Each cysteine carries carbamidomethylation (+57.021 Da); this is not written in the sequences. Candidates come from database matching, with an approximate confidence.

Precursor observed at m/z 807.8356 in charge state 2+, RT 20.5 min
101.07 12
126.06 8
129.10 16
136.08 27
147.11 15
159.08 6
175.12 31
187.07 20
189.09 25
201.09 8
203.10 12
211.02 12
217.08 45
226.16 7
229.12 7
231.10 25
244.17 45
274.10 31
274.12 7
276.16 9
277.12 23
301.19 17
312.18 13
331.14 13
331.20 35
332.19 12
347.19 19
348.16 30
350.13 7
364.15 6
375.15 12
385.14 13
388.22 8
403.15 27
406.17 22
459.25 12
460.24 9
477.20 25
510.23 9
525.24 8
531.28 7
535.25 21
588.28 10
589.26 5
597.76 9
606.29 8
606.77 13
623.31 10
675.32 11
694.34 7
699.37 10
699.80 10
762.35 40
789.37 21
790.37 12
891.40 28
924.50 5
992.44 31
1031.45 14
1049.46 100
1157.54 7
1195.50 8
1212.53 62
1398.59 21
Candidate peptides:
1. SEGEYGTESSEFHR (prob. 0.99)
Elemental formula: C67H95N19O28
Matched intensity: 61%
Protein match: Heat shock protein beta-6-like (LOC116303826, A0A6P8IQR8)
Measured neutral mass: 1613.657 Da
Stretches of unproven order: S1-E2
Marked peaks:
- 175.12: y1
- 312.18: y2
- 459.25: y3
- 588.28: y4
- 675.32: y5
- 762.35: y6
- 891.40: y7
- 992.44: y8
- 1049.46: y9
- 525.24: y9^2
- 1212.53: y10
- 606.77: y10^2
- 1398.59: y12
- 699.80: y12^2
- 217.08: b2
- 274.10: b3
- 403.15: b4
- 1031.45: y9-H2O
- 1195.50: y10-NH3
- 597.76: y10-H2O^2
- 385.14: b4-H2O
- 189.09: a2
- 375.15: a4
- 159.08: int. GT
- 187.07: int. EG
- 203.10: int. TE-CO
- 231.10: int. TE
- 277.12: int. EF
- 350.13: int. GEY
- 364.15: int. SEF
- 136.08: imm Y

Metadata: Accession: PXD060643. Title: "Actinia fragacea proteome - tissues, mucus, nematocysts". The sample material stems from Actinia fragacea. Sample details: extract: SDT buffer protein extract, trypsin digest. Cleavage enzyme: trypsin. MS instrument: Q Exactive HF | fragmentation: HCD.